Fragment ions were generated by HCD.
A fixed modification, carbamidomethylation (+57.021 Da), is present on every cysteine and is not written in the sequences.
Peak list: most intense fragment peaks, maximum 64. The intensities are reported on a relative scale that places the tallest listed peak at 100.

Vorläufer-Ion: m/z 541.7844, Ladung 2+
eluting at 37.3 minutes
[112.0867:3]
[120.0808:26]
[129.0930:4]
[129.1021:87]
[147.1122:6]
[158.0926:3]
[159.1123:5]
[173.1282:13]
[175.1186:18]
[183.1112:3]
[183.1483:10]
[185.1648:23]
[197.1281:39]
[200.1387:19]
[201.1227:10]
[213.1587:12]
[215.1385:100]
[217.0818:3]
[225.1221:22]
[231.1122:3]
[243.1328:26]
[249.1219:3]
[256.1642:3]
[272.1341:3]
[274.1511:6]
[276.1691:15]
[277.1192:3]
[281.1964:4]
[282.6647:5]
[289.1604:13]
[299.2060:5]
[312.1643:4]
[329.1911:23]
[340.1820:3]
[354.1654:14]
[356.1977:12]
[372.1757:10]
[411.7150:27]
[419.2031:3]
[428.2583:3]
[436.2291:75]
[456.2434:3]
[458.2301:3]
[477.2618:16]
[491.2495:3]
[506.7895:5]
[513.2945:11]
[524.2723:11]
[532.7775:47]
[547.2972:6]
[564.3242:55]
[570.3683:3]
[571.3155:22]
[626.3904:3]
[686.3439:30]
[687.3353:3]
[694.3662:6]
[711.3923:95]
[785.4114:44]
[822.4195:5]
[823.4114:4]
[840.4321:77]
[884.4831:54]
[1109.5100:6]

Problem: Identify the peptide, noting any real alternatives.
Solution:
* ELEFKFNR 0.99

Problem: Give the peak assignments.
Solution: imm R-NH3 112.0867; imm F 120.0808; y_1-NH3 158.0926; y_1 175.1186; a_2 215.1385; b_2-H2O 225.1221; b_2 243.1328; internal EF-CO 249.1219; y_2-NH3 272.1341; y_4-NH3++ 274.1511; internal FK 276.1691; internal EF 277.1192; y_4++ 282.6647; y_2 289.1604; b_3-H2O 354.1654; y_5++ 356.1977; b_3 372.1757; y_6-H2O++ 411.7150; y_3-NH3 419.2031; y_3 436.2291; y_7++ 477.2618; p-H2O++ 532.7775; y_4-NH3 547.2972; y_4 564.3242; y_5-NH3 694.3662; y_5 711.3923; y_6-H2O 822.4195; y_6-NH3 823.4114; y_6 840.4321

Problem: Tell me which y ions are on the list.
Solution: y1, y2, y3, y4, y5, y6 and y7.

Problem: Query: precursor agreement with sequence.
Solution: The theoretical m/z is 541.7851, which gives an error of -1.3 ppm.

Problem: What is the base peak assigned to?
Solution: The peak at m/z 215.1385 is a_2: the first 2 residues (EL), charge 1+, minus CO.